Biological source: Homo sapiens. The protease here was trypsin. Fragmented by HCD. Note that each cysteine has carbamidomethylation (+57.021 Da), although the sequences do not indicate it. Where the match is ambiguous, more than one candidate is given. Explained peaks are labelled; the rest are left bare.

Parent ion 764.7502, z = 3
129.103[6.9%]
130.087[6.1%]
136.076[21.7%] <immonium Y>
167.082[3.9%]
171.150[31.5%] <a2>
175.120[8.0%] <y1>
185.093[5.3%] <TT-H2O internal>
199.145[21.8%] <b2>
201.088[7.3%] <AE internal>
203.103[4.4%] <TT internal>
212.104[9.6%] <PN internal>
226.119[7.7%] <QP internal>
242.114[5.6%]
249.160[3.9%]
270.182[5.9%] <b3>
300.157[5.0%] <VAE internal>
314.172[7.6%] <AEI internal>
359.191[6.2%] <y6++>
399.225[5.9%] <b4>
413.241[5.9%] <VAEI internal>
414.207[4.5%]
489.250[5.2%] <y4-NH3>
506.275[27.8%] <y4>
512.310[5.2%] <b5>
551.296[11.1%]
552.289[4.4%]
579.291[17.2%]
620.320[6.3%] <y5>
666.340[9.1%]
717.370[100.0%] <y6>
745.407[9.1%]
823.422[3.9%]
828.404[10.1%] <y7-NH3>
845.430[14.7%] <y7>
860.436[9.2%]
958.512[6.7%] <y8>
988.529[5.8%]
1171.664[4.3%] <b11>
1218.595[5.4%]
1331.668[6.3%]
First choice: VVAEILSKTTEYLQPNPAYR
Est. probability: 0.99
PTMs: none | Mass error: +5.5 ppm | Taxon: Homo sapiens